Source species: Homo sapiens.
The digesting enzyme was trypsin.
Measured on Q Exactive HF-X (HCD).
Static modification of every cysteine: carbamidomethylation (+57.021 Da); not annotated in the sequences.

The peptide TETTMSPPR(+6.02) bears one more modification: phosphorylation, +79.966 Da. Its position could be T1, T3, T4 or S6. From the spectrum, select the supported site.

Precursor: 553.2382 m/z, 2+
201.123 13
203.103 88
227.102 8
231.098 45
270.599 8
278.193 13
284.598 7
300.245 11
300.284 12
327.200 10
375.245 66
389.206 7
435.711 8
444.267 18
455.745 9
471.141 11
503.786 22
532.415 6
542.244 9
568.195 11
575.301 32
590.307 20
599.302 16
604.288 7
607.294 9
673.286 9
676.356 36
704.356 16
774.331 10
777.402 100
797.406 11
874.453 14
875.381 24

The assignment to S6 agrees with y4 at 542.244 and y5 at 673.286, while the assignment to T4 does not. The signal assigned to y4 at 542.244, y5 at 673.286 and y6 at 774.331 is compatible with S6 and not with T3. Ion(s) b2 at 231.098, y6 at 774.331 and y7 at 875.381: match for S6, no match for T1. The site is S6, that is, TETTMS(+79.97)PPR(+6.02).

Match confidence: 0.99
Annotation:
| m/z | ion |
|---|---|
| 203.103 | a2 |
| 231.098 | b2 |
| 278.193 | y2 |
| 375.245 | y3 |
| 389.206 | y7-H3PO4 2+ |
| 444.267 | y4-H3PO4 |
| 542.244 | y4 |
| 673.286 | y5 |
| 676.356 | y6-H3PO4 |
| 774.331 | y6 |
| 777.402 | y7-H3PO4 |
| 875.381 | y7 |